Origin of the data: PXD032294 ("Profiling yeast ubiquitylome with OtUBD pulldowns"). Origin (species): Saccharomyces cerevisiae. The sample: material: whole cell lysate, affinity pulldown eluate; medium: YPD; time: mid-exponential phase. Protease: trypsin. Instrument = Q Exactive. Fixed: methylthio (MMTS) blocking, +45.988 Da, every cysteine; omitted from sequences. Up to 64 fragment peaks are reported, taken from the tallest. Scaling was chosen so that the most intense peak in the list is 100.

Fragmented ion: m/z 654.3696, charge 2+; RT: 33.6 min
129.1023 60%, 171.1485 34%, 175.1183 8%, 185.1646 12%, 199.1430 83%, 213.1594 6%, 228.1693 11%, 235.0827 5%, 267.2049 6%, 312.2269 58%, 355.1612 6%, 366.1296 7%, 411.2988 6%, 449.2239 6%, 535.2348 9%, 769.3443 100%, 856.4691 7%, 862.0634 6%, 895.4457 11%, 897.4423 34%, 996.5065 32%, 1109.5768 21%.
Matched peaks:
* 129.1023 = y1-H2O
* 171.1485 = a2
* 185.1646 = int VI-CO
* 199.1430 = b2
* 213.1594 = int VI
* 228.1693 = int VK
* 312.2269 = b3
* 411.2988 = b4
* 449.2239 = y8(2+)
* 535.2348 = y5
* 769.3443 = y7
* 897.4423 = y8
* 996.5065 = y9
* 1109.5768 = y10
Possible identities:
  VVIVKPHDEGSK [strong, 90%]
Elemental formula: C58H98N16O18
Theoretical neutral mass: 1306.7245 Da
Precursor mass error: +0.1 ppm
Intensity explained: 89%
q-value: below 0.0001